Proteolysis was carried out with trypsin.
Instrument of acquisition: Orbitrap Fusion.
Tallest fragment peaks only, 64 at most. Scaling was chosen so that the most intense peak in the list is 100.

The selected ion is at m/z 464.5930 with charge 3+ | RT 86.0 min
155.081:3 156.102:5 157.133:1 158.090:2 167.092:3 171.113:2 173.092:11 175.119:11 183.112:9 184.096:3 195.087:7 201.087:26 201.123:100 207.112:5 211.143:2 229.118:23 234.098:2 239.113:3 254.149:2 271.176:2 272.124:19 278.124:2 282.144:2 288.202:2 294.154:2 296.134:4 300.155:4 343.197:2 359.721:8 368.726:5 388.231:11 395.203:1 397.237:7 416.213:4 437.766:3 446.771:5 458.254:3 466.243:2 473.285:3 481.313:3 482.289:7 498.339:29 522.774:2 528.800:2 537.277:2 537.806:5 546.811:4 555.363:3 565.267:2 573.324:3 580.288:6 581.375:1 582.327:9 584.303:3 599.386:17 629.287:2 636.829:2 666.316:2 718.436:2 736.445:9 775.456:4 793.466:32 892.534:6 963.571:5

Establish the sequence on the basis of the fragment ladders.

The 3+ precursor ion, m/z 464.5930, has neutral mass 1390.757 Da.

Reading from the C-terminal end, the y series starts at water plus a proton (19.018):
y1 175.119: +156.101 = R
y2 288.202: +113.083 = L/I
y4 498.339: +210.137 = a gap consistent with L/I + P
y5 599.386: +101.047 = T
y6 736.445: +137.059 = H
y7 793.466: +57.021 = G
y8 892.534: +99.068 = V
y9 963.571: +71.037 = A
MH+ exceeds the last y ion by 428.19, corresponding to an unresolved gap

Take a proton (1.007) as the start and read the b series from the N-terminus:
b2 229.118: +228.111 = a gap consistent with D + L/I, or E + V, or M + P
b3 300.155: +71.037 = A

From b 300.155, y 963.571 and the neutral mass: 129.05 = E

Together the steps give [gap 228.111]AEAVGHT[gap 210.137]LR, with each open stretch written as its mass. L is written for L/I.

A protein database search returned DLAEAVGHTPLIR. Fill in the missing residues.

The gap of 228.111 is DL, calculated 228.111.
The gap of 210.137 is PL, calculated 210.137.
Total: 1390.757 Da calculated, 1390.757 Da from the precursor.

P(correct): 99%
Fragment annotation: 158.090 y1-17, 167.092 int. GH-28, 171.113 int. AV, 173.092 int. AE-28, 175.119 y1, 195.087 int. GH, 201.087 int. AE, 201.123 a2, 211.143 int. PL, 229.118 b2, 239.113 int. HT, 271.176 y2-17, 272.124 int. AEA, 278.124 int. GHT-18, 282.144 b3-18, 288.202 y2, 294.154 int. VGH, 296.134 int. GHT, 300.155 b3, 359.721 y6-18^2, 368.726 y6^2, 388.231 y7-18^2, 395.203 int. VGHT, 397.237 y7^2, 437.766 y8-18^2, 446.771 y8^2, 473.285 y9-18^2, 481.313 y4-17, 482.289 y9^2, 498.339 y4, 537.806 y10-18^2, 546.811 y10^2, 573.324 y11-18^2, 581.375 y5-18, 582.327 y11^2, 599.386 y5, 718.436 y6-18, 736.445 y6, 775.456 y7-18, 793.466 y7, 892.534 y8, 963.571 y9